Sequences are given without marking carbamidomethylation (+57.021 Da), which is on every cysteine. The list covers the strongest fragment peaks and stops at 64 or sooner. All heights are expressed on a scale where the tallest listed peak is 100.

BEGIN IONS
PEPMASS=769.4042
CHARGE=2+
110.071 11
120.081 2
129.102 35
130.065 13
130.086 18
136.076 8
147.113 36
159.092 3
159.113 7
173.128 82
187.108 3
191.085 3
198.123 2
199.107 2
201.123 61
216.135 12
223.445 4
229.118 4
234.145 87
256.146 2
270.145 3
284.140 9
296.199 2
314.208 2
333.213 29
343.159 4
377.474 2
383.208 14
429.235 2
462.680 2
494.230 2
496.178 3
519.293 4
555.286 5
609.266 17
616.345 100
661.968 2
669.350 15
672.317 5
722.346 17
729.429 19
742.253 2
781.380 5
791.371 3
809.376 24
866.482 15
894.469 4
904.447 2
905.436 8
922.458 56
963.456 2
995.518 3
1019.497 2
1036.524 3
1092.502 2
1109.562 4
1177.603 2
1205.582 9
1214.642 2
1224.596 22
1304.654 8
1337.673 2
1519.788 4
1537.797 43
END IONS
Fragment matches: immonium H at 110.071, y1-H2O at 129.102, y1-NH3 at 130.086, y1 at 147.113, immonium W at 159.092, int(VS-CO) at 159.113, a2 at 173.128, int(VS) at 187.108, b2 at 201.123, y2-H2O at 216.135, int(ID) at 229.118, y2 at 234.145, int(PW-CO) at 256.146, int(PW) at 284.140, b3-H2O at 296.199, b3 at 314.208, y3 at 333.213, int(IDN) at 343.159, int(PWV) at 383.208, b4 at 429.235, int(NEHL) at 494.230, int(DNEH) at 496.178, y4 at 519.293, y9 2+ at 555.286, y5 at 616.345, y11 2+ at 669.350, b6 at 672.317, y6 at 729.429, a7 at 781.380, b7-H2O at 791.371, b7 at 809.376, y7 at 866.482, a8 at 894.469, b8-H2O at 904.447, b8-NH3 at 905.436, b8 at 922.458, y8 at 995.518, b9 at 1019.497, y9 at 1109.562, a10 at 1177.603, b10 at 1205.582, y10 at 1224.596, b11 at 1304.654, y11 at 1337.673, precursor at 1537.797
Best match: SLIDNEHLPWVSK [0.99]
Formula: C70H108N18O21
Monoisotopic mass: 1536.7936 Da
Error: +0.1 ppm
Taxon: Nitrososphaera viennensis
Neutral mass: 1536.794 Da

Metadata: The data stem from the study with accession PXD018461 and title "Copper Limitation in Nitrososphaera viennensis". The specimen is from Nitrososphaera viennensis EN76. Conditions of this sample: strain: EN76; material: cells; treatment: copper limitation (TETA chelator); time: 13 days; extract: TRIzol protein extract. Protease for the digest: trypsin. The spectra were recorded on Q Exactive Plus. These are deconvoluted peaks, so an ion of higher charge, the precursor included, can appear at its 1+ m/z.